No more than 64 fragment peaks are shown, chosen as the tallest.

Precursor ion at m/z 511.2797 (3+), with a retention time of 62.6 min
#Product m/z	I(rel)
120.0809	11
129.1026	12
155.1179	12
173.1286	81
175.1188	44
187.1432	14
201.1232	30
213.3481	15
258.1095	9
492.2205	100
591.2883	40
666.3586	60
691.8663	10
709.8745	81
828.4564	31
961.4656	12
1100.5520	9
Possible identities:
1) LSTLREQLVGMER (confidence 99%)
PTMs: none
Formula: C64H114N20O21S
Monoisotopic mass: 1530.8188 Da
Precursor error: -1.0 ppm
Bonds covered: 6 of 12
Neutral mass: 1530.817 Da
Stretches of unproven order: T3-Q7, G10-E12
Assigned peaks: a2 (173.1286), y1 (175.1188), b2 (201.1232), int EQ (258.1095), y4 (492.2205), y5 (591.2883), y11(2+) (666.3586), y12(2+) (709.8745), b7 (828.4564), y9-NH3 (1100.5520)

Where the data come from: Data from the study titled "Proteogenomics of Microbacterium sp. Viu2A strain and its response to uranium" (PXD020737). The sample derives from Microbacterium sp. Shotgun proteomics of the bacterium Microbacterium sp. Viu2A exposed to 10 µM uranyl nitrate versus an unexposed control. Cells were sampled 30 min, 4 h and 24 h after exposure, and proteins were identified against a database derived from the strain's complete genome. Recorded for this sample: strain: Viu2A. The digest was prepared with trypsin. The experiment used Q Exactive HF as its mass spectrometer.